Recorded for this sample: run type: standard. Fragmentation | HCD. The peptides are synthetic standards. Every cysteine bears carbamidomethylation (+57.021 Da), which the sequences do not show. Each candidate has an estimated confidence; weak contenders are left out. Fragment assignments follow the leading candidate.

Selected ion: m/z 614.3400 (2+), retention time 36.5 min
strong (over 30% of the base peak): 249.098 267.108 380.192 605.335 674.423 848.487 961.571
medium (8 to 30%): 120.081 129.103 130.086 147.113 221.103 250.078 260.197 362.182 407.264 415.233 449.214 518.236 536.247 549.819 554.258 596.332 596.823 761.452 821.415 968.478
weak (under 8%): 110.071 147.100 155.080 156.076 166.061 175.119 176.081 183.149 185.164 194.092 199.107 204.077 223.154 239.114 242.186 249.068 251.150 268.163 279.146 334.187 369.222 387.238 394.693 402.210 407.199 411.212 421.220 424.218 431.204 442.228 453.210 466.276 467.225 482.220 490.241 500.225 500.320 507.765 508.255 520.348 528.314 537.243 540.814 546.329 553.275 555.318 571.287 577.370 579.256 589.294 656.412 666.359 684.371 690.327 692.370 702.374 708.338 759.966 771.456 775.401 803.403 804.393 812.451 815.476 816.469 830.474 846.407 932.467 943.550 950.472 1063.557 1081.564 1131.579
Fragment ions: 147.113 -> y1 | 260.197 -> y2 | 407.264 -> y3 | 520.348 -> y4 | 577.370 -> y5 | 674.423 -> y6 | 761.452 -> y7 | 848.487 -> y8 | 961.571 -> y9 | 549.819 -> y10 2+ | 267.108 -> b2 | 380.192 -> b3 | 467.225 -> b4 | 554.258 -> b5 | 708.338 -> b7 | 821.415 -> b8 | 411.212 -> b8 2+ | 968.478 -> b9 | 1081.564 -> b10 | 129.103 -> y1-H2O | 130.086 -> y1-NH3 | 242.186 -> y2-H2O | 830.474 -> y8-H2O | 540.814 -> y10-H2O 2+ | 249.098 -> b2-H2O | 362.182 -> b3-H2O | 449.214 -> b4-H2O | 536.247 -> b5-H2O | 690.327 -> b7-H2O | 803.403 -> b8-H2O | 402.210 -> b8-H2O 2+ | 950.472 -> b9-H2O | 1063.557 -> b10-H2O | 239.114 -> a2 | 605.335 -> parent-H2O 2+ | 155.080 -> internal-PG | 223.154 -> internal-HL-CO | 251.150 -> internal-HL | 268.163 -> internal-PGL | 415.233 -> internal-PGLF | 528.314 -> internal-PGLFL | 110.071 -> Imm-H | 120.081 -> Imm-F
Candidate: EHLSSPGLFLK
Confidence in the match: secure, 99%
Modifications: none
Formula: C57H90N14O16
Mass error: -0.4 ppm
Intensity explained: 78%
Bond coverage: 10 of 10
Residues whose order the peaks leave open: none